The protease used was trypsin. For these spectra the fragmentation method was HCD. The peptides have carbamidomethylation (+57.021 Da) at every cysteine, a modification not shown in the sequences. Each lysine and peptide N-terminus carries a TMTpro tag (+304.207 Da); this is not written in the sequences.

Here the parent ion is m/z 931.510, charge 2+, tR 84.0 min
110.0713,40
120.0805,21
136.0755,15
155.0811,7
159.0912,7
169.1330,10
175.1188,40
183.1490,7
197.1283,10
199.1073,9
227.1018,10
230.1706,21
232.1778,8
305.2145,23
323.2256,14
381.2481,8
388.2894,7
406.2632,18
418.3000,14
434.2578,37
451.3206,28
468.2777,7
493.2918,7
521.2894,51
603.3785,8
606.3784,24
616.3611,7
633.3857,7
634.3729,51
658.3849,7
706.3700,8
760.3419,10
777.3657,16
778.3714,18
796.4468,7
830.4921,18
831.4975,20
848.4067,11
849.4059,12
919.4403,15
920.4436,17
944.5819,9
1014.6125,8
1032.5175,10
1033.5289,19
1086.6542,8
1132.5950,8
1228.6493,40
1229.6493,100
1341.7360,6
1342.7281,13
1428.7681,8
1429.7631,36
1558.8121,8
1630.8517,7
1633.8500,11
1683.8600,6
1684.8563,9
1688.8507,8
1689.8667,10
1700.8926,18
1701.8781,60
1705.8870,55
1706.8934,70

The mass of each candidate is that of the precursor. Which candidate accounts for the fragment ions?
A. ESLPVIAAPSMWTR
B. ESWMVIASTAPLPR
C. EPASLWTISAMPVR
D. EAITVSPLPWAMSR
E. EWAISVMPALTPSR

The answer is A, ESLPVIAAPSMWTR.

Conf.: confident
Fragment matches:
y1: 175.1188
y6: 777.3657
y7: 848.4067
y8: 919.4403
y9: 1032.5175
y11: 1228.6493
y12: 1341.7360
y13: 1428.7681
b1: 434.2578
b2: 521.2894
b3: 634.3729
b5: 830.4921
b7: 1014.6125
y6-NH3: 760.3419
y13-NH3++: 706.3700
b3-H2O: 616.3611
a1: 406.2632
a2: 493.2918
a3: 606.3784
internal-PVIA: 381.2481
imm(W): 159.0912
whole tag: 305.2145
y7 iso1: 849.4059
y8 iso1: 920.4436